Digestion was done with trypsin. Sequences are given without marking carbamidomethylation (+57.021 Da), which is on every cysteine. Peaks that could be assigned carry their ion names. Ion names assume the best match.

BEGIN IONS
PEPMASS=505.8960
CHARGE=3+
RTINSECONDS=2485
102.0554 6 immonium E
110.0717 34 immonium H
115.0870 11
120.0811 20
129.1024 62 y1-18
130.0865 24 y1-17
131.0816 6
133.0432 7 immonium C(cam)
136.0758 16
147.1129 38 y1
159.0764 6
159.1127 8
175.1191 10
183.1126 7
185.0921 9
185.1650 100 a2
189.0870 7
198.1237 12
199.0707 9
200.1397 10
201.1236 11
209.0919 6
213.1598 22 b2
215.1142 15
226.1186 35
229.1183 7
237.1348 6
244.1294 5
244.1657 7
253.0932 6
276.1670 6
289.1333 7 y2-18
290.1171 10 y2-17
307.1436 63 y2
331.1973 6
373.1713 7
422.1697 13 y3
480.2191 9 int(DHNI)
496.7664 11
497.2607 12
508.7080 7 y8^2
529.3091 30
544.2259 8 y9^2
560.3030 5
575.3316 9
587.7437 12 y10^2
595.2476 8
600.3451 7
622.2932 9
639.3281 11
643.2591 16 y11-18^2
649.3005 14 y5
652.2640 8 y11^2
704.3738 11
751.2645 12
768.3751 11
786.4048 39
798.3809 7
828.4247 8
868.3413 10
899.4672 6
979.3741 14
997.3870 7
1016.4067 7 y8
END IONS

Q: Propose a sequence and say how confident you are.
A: LVESADDHNIDCK (0.99)

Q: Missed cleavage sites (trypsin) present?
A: Missed cleavages: none.